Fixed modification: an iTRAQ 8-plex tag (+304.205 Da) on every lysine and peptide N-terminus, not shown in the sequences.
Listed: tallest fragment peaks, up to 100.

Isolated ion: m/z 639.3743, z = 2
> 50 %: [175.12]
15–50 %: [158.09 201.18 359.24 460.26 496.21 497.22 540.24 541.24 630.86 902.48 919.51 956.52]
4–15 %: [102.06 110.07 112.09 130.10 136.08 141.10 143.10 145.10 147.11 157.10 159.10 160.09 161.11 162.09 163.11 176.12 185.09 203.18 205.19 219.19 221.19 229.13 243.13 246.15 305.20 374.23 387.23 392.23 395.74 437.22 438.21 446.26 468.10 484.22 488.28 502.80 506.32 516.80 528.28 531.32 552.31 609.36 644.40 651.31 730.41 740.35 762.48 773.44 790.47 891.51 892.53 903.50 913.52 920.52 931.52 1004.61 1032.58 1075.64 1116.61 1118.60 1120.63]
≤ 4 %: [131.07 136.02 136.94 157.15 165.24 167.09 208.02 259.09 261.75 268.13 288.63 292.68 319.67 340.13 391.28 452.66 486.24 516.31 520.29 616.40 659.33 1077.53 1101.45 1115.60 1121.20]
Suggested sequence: SRIEEIAR, high, 95%
Formula: C47[13C]7H96N17[15N]O17 | Error: -5.1 ppm | Matched intensity: 43% | Cleavages seen: 6 of 7 | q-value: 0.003 | Residues the ladder does not order: I3-E4
Assigned peaks: 102.06 = imm. E | 112.09 = imm. R-NH3 | 158.09 = y1-NH3 | 175.12 = y1 | 229.13 = y2-NH3 | 246.15 = y2 | 359.24 = y3 | 392.23 = b1 | 395.74 = b4^2 | 460.26 = b5^2 | 488.28 = y4 | 516.80 = b6^2 | 528.28 = internal-RIEE | 531.32 = b2-NH3 | 552.31 = b7^2 | 630.86 = prec-NH3^2 | 644.40 = b3-NH3 | 730.41 = y6 | 773.44 = b4-NH3 | 790.47 = b4 | 891.51 = a5 | 902.48 = b5-NH3 | 919.51 = b5 | 1032.58 = b6

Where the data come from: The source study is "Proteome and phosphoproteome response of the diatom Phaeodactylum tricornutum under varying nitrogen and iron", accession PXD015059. The material is from Phaeodactylum tricornutum. Recorded for this sample: material: cells. The proteins were cleaved with trypsin. Spectra from LTQ Orbitrap Velos.